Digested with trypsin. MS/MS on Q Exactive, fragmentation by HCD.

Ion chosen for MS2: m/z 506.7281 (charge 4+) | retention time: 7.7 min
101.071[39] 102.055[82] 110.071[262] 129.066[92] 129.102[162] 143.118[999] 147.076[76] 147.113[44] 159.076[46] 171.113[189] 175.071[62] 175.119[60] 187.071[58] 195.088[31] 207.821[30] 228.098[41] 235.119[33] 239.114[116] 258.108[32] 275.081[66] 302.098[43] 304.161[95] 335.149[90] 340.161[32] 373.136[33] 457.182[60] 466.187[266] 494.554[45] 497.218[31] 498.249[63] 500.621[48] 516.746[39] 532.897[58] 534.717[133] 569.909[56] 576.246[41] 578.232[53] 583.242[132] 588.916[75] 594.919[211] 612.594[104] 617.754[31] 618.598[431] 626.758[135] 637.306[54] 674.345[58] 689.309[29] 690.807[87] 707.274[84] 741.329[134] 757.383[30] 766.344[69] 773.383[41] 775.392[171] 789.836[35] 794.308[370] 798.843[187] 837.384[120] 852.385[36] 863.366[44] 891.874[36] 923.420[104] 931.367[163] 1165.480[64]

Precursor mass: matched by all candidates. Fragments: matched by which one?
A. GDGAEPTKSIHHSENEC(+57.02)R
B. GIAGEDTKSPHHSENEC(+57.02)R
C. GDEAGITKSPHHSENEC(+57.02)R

Option B. A count of matched b and y ions gives 8 for A, 21 for B and 16 for C.

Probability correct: 99%
Assigned peaks:
101.071 int AG-CO
102.055 immonium E
110.071 immonium H
129.066 int AG
143.118 a2
159.076 int GE-CO
171.113 b2
175.119 y1
187.071 int GE
235.119 int PH
258.108 int AGE
302.098 int GED
335.149 y2
373.136 int ENE
457.182 y7-H2O++
466.187 y7++
494.554 y12+++
532.897 y13+++
534.717 y8++
578.232 y4
583.242 y9++
594.919 y15+++
617.754 y10-H2O++
618.598 y16+++
626.758 y10++
690.807 y11++
707.274 y5
741.329 y12++
789.836 y13-H2O++
794.308 y6
798.843 y13++
863.366 y14++
891.874 y15++
931.367 y7
1165.480 y9